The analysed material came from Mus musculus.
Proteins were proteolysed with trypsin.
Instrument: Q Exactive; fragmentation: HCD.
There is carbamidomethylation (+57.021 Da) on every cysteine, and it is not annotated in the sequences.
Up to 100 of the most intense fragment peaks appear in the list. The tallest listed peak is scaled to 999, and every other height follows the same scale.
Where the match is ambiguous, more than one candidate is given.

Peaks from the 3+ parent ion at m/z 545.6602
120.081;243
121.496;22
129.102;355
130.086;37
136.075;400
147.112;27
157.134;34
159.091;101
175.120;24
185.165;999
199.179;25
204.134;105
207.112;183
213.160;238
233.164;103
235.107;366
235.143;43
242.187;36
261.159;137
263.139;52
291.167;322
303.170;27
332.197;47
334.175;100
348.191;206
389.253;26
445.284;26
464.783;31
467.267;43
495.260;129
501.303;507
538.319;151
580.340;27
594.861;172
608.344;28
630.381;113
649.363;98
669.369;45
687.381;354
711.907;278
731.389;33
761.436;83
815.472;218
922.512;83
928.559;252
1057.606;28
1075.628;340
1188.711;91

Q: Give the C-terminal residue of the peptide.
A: It is lysine (K).

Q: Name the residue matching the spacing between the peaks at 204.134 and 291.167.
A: The gap comes to 87.033. The residue that fits is serine (S), residue mass 87.032.

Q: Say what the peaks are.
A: 147.112 is y1 +K | 204.134 is y2 +G | 291.167 is y3 +S | 501.303 is y5 +PI | 687.381 is y6 +W | 815.472 is y7 +K | 928.559 is y8 +L | 464.783 is y8^2 | 1075.628 is y9 +F | 538.319 is y9^2 | 1188.711 is y10 +I | 594.861 is y10^2 | 630.381 is y11^2 +A | 711.907 is y12^2 +Y | 761.436 is y13^2 +V | 213.160 is b2 +LV | 129.102 is y1-H2O | 130.086 is y1-NH3 | 669.369 is y6-H2O | 1057.606 is y9-H2O | 185.165 is a2 | 207.112 is int(YA-CO) | 233.164 is int(IF-CO) | 235.107 is int(YA) | 235.143 is int(VY-CO) | 242.187 is int(LK) | 261.159 is int(IF) | 263.139 is int(VY) | 332.197 is int(AIF) | 334.175 is int(VYA) | 348.191 is int(YAI) | 389.253 is int(FLK) | 495.260 is int(YAIF) | 120.081 is F immonium | 136.075 is Y immonium | 159.091 is W immonium

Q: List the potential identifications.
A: LVYAIFLKWPISGK, very high, 99%

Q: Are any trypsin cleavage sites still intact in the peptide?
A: Count: 1. Location: after K8.

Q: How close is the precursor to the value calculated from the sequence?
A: By calculation the m/z is 545.6605, which means an error of -0.5 ppm.

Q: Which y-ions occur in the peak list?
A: y1, y2, y3, y5, y6, y7, y8, y9, y10, y11, y12 and y13.